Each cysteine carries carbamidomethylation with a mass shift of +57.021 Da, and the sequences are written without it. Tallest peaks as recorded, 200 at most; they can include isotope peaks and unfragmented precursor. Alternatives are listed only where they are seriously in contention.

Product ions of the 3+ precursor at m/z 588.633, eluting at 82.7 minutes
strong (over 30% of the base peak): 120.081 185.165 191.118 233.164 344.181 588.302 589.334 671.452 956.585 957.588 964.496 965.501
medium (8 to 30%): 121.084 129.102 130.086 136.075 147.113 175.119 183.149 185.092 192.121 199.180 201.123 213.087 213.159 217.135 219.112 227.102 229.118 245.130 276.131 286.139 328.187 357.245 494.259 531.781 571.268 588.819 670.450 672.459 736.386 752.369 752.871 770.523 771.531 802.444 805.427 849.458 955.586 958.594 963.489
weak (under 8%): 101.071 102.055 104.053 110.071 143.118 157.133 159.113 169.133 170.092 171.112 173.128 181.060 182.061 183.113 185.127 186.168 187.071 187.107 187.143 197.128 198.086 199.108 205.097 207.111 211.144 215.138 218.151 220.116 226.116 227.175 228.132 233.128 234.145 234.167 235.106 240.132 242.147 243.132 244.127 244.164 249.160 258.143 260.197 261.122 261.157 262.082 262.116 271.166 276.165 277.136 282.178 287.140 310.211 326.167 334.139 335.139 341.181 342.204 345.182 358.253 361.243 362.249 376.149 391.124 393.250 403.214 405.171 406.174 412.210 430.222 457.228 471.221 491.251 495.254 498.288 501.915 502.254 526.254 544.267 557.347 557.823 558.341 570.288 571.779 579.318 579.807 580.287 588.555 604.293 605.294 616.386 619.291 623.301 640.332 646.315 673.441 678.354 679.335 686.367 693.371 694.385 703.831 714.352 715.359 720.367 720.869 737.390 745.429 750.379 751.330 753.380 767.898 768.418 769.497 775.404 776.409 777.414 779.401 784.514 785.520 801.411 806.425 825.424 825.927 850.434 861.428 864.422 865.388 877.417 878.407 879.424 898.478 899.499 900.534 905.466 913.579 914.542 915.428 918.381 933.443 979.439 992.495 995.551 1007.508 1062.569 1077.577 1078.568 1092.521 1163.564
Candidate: FLPDKAIDLM[Oxidation]DEAAAK, probability 0.90
Modifications: oxidation on M10 | Calculated monoisotopic mass: 1762.8811 Da | Share of listed intensity explained: 17% | Backbone bonds with an ion: 8 of 15 | Precursor neutral mass: 1762.877 Da | Order taken from the database: F1-L2, P3-K5, D8-L9, D11-A14
Marked peaks: 147.113 -> y1 +K, 218.151 -> y2 +A, 604.293 -> y6, 751.330 -> y7 +M[Oxidation], 979.439 -> y9 +DL, 1092.521 -> y10 +I, 1163.564 -> y11 +A, 752.369 -> y14²⁺ +PDK, 501.915 -> y14³⁺, 261.157 -> b2 +FL, 129.102 -> y1-H2O, 130.086 -> y1-NH3, 201.123 -> y2-NH3, 720.367 -> y14-CH4SO²⁺, 995.551 -> b9-H2O, 233.164 -> a2, 102.055 -> imm. E, 104.053 -> imm. M, 120.081 -> imm. F, 121.084 -> imm. F iso1, 234.167 -> a2 iso1, 502.254 -> y14³⁺ iso1, 720.869 -> y14-CH4SO²⁺ iso1, 752.871 -> y14²⁺ iso1, 753.380 -> y14²⁺ iso2

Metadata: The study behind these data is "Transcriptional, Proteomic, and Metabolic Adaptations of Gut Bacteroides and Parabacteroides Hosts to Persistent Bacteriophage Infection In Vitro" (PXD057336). The proteins had been digested by trypsin. These are HCD spectra acquired on Orbitrap Exploris 480.